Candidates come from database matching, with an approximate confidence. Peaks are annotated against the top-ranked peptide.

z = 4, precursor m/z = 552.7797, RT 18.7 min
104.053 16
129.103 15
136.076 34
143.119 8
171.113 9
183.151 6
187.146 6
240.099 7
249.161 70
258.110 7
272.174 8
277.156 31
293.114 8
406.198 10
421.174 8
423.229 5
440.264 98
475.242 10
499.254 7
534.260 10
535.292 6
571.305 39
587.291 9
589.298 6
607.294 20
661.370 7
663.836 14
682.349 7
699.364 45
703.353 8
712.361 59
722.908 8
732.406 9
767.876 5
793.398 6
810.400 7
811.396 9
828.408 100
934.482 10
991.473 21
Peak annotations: M immonium 104.053; y1-H2O+ 129.103; y12+++ 475.242; y8++ 499.254; b5+ 587.291; y10++ 607.294; y11++ 663.836; y12-H2O++ 703.353; y12++ 712.361; y7-H2O+ 793.398
Likeliest peptide: MEKPTPTPLTDWNREHGAK
Estimated confidence: fairly high, 90%
PTMs: none | Monoisotopic mass: 2207.0793 Da | Backbone bonds with an ion: 5 of 18 | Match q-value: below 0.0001 | Protein: aminomethyltransferase (gcvT, A0A4P6HPX5) | Stretches of unproven order: M1-T5, P6-T7, T10-D11, W12-K19
Probably mixed in: LYEQMPAPR, 2+, precursor 552.78. Ions: y2+ 272.174; b2+ 277.156; b3+ 406.198; y4+ 440.264; b4+ 534.260; y5+ 571.305; y6+ 699.364; y7+ 828.408; y8+ 991.473

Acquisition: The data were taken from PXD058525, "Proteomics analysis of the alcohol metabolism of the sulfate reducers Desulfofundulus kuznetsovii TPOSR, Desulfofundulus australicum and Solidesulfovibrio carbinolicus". Conditions of this sample: material: cells; genotype: wild type; treatment: electron donor: methanol; dose: 20 mM; medium: sulfate basal medium with cobalt and vitamin B12; time: mid-exponential phase. Digestion: trypsin. Instrument: Orbitrap Exploris 480; fragmentation: HCD.